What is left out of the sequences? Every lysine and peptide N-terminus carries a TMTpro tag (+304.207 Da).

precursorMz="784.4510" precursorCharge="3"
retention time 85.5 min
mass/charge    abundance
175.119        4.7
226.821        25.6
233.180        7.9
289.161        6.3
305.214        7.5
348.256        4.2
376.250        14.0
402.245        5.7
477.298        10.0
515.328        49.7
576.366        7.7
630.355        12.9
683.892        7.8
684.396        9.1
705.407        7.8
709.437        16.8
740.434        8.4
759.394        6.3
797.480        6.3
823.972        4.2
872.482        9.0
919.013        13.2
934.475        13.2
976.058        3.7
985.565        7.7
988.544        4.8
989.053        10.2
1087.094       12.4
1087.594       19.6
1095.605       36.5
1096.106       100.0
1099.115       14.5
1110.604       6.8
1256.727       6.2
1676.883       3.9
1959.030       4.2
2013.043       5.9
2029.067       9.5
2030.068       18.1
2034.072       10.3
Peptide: ATVENDKLLEDLLGGR 99%
Modifications: only the fixed ones
Molecular formula: C90[13C]14H177N23[15N]4O33
Calculated mass: 2350.3353 Da
Precursor error: -1.8 ppm
Share of listed intensity explained: 45%
Bonds covered: 13 of 15
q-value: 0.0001
Taxon: Bdellovibrio bacteriovorus
Observed mass: 2350.331 Da
Labelled peaks:
175.12 → y1+
289.16 → y3+
305.21 → tag ion
348.26 → a1+
376.25 → b1+
402.25 → y4+
477.30 → b2+
515.33 → y5+
576.37 → b3+
630.36 → y6+
683.89 → b7++
684.40 → b7++ M+1
705.41 → b4+
709.44 → y10++
740.43 → b8++
759.39 → y7+
823.97 → y12++
872.48 → y8+
919.01 → b11++
934.48 → b6+
985.57 → y9+
988.54 → y15++
989.05 → y15++ M+1

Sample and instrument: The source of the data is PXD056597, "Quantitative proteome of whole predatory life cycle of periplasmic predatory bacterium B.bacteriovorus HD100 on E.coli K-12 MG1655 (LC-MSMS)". The sample was taken from Bdellovibrio bacteriovorus HD100. Conditions of this sample: strain: HD100 and K-12 MG1655; material: cell pellet; genotype: wild type; medium: Ca/HEPES buffer. The proteins had been digested by trypsin. For these measurements the instrument was Orbitrap Fusion Lumos.